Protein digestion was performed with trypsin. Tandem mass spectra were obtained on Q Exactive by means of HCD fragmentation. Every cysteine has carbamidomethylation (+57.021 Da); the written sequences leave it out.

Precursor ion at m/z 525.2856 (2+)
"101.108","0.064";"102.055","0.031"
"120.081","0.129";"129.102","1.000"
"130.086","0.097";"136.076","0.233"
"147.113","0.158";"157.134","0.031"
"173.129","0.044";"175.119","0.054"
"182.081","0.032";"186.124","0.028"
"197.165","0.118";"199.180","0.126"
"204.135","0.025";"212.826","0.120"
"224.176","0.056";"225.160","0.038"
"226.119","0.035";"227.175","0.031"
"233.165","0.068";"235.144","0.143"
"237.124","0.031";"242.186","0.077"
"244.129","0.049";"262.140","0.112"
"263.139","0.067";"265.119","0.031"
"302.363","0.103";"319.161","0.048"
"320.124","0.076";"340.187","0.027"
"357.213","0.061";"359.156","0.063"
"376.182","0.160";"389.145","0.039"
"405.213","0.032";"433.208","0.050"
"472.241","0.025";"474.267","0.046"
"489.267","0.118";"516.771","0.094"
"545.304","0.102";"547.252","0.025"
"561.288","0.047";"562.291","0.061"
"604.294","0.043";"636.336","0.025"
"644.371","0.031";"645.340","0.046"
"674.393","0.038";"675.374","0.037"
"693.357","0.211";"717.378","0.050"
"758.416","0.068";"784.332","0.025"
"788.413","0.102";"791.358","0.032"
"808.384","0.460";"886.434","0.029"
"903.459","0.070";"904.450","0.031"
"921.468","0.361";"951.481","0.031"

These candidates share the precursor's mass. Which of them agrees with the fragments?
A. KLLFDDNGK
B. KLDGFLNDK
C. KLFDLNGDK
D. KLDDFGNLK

KLDGFLNDK, choice B.

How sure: 0.99
Peak annotations: 101.11 a1, 120.08 immonium F, 129.10 y1-H2O, 130.09 y1-NH3, 147.11 y1, 224.18 b2-H2O, 225.16 b2-NH3, 242.19 b2, 244.13 y2-H2O, 262.14 y2, 320.12 int(DGF), 340.19 b3-NH3, 357.21 b3, 359.16 y3-NH3, 376.18 y3, 433.21 int(LDGF), 472.24 y4-NH3, 489.27 y4, 516.77 prec-NH3^2+, 636.34 y5, 674.39 b6, 693.36 y6, 791.36 y7-NH3, 808.38 y7, 886.43 b8-NH3, 903.46 b8, 921.47 y8